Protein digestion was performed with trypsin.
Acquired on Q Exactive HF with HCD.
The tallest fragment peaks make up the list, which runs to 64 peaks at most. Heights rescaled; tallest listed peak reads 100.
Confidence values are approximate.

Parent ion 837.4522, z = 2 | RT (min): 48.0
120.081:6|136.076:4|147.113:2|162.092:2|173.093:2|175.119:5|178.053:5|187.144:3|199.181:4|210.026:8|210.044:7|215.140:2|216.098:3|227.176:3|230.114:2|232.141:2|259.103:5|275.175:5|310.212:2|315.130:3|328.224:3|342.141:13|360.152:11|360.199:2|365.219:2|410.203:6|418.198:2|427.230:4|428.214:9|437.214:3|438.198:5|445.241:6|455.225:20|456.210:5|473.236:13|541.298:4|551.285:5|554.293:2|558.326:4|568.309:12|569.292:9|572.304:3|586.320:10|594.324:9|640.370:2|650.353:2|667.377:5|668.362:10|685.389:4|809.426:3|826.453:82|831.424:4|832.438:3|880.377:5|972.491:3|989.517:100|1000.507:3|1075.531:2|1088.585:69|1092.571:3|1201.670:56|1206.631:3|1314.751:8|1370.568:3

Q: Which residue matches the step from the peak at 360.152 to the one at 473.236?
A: Delta = 113.084; match: leucine or isoleucine (L/I) (residue mass 113.084).

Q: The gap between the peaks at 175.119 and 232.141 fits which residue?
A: Taking the difference yields 57.022, in agreement with glycine (G), residue mass 57.021.

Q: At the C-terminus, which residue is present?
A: Arginine (R).

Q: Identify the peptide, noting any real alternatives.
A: SGNTLLVYPANALQGR
Assignment confidence: firm, 99%
Not ruled out: n/a

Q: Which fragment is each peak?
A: 175.119 -> y1, 232.141 -> y2, 360.199 -> y3, 826.453 -> y8, 989.517 -> y9, 1088.585 -> y10, 1201.670 -> y11, 1314.751 -> y12, 259.103 -> b3, 360.152 -> b4, 473.236 -> b5, 586.320 -> b6, 685.389 -> b7, 809.426 -> y8-NH3, 972.491 -> y9-NH3, 342.141 -> b4-H2O, 455.225 -> b5-H2O, 456.210 -> b5-NH3, 568.309 -> b6-H2O, 569.292 -> b6-NH3, 667.377 -> b7-H2O, 668.362 -> b7-NH3, 831.424 -> b8-NH3, 445.241 -> a5, 558.326 -> a6, 187.144 -> int(TL-CO), 199.181 -> int(LL-CO), 215.140 -> int(TL), 216.098 -> int(NT), 227.176 -> int(LL), 310.212 -> int(TLL-H2O), 328.224 -> int(TLL), 427.230 -> int(NALQ), 136.076 -> Imm-Y

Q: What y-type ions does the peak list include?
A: y1, y2, y3, y8, y9, y10, y11 and y12.

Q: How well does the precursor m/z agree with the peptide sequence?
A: Theory gives m/z 837.4521; the error is then +0.1 ppm.

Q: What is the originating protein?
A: Slr0935 protein (slr0935, P74300), residues 129 to 144.